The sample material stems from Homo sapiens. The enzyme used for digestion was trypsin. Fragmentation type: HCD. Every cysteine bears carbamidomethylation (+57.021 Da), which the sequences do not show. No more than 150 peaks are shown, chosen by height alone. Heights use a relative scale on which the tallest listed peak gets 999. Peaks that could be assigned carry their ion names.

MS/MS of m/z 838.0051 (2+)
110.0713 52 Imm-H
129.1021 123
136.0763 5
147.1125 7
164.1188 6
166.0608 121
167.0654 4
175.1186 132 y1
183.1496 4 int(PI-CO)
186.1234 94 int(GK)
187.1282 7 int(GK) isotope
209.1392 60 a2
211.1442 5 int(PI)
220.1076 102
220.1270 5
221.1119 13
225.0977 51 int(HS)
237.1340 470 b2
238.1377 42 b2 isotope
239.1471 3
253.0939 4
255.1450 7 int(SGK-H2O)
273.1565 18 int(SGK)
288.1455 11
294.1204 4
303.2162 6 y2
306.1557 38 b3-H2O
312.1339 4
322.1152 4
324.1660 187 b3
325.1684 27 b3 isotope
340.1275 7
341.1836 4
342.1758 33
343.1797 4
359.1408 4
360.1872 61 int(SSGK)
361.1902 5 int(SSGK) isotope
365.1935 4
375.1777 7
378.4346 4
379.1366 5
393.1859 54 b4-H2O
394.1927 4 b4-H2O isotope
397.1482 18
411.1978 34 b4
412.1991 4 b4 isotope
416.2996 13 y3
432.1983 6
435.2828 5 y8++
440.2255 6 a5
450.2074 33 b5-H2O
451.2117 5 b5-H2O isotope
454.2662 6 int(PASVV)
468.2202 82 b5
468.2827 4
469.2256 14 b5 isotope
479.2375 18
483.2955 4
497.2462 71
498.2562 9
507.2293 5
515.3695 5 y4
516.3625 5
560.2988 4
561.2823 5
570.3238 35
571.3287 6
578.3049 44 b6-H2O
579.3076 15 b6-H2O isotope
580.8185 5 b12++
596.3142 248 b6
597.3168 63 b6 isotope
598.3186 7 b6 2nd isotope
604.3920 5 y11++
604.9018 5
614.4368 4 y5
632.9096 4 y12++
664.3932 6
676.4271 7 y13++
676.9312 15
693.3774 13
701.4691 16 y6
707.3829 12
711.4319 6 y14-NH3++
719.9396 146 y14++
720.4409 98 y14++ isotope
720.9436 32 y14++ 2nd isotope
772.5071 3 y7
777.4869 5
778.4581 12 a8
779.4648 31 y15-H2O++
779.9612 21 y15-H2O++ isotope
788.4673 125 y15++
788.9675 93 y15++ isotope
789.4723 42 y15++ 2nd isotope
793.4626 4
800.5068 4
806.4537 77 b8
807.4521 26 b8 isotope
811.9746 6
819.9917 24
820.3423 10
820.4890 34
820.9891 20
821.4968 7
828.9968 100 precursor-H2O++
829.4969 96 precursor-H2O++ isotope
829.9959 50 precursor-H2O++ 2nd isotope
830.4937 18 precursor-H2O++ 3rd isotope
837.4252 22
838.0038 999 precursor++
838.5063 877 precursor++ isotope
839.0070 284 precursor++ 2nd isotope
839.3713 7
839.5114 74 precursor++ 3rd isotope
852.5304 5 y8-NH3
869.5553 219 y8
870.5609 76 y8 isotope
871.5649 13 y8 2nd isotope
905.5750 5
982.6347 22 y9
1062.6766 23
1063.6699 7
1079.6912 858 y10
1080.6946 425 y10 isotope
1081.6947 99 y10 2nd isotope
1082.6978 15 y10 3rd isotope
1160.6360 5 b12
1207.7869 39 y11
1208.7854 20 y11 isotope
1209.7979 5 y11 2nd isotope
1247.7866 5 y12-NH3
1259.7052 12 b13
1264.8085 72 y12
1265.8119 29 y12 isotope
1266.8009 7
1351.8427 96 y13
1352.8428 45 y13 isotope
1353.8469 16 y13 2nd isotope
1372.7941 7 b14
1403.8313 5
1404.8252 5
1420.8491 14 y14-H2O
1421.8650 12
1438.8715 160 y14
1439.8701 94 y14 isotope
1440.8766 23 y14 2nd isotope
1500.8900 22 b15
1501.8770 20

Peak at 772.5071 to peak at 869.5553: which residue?
gap=97.0482; residue=proline (P); residue mass=97.0528

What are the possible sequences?
VHSSGKPIPASVVLKR
Confidence: near certain, 99%

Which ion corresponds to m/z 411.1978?
The ion at m/z 411.1978 is b4, corresponding to the first 4 residues (VHSS), charge 1+.